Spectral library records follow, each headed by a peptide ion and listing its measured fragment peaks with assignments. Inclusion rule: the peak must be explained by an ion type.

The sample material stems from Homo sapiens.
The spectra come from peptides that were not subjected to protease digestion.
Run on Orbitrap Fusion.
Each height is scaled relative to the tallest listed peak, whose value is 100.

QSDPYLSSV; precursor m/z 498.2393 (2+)
86.10 | 100 imm. L/I
118.09 | 45 y(1)
136.08 | 33 imm. Y
175.07 | 22 int. SS
187.11 | 11 y(2)-H2O
205.12 | 72 y(2)
233.13 | 30 int. PY-CO
261.12 | 24 int. PY
292.15 | 34 y(3)
313.12 | 19 b(3)-H2O
331.13 | 12 b(3)
374.21 | 12 int. PYL
573.23 | 15 b(5)-H2O
591.24 | 40 b(5)
686.31 | 16 b(6)-H2O
704.33 | 92 b(6)
773.35 | 47 b(7)-H2O
791.36 | 71 b(7)
860.38 | 59 b(8)-H2O
878.39 | 29 b(8)
995.47 | 21 prec
Assignment confidence: 0.99

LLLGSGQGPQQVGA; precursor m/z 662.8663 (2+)
101.07 | 7 imm. Q
147.08 | 9 y(2)
199.18 | 19 a(2)
227.18 | 19 b(2)
246.15 | 9 y(3)
340.26 | 9 b(3)
653.86 | 10 prec-H2O++
656.34 | 16 y(7)
669.39 | 18 b(7)
726.41 | 10 b(8)
951.53 | 13 b(10)
985.47 | 14 y(11)
1079.59 | 77 b(11)
1150.66 | 9 a(12)
1178.65 | 100 b(12)
1235.68 | 20 b(13)
Assignment confidence: 0.99

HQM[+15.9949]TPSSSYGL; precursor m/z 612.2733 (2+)
86.10 | 19 imm. L/I
110.07 | 15 imm. H
132.10 | 13 y(1)
136.08 | 66 imm. Y
189.12 | 36 y(2)
266.12 | 12 b(2)
352.19 | 16 y(3)
514.21 | 19 b(4)
698.29 | 22 b(6)
710.34 | 14 y(7)
785.32 | 19 b(7)
854.34 | 55 b(8)-H2O
872.36 | 67 b(8)
1017.41 | 51 b(9)-H2O
1035.42 | 56 b(9)
1074.43 | 24 b(10)-H2O
1092.44 | 100 b(10)
Assignment confidence: 0.99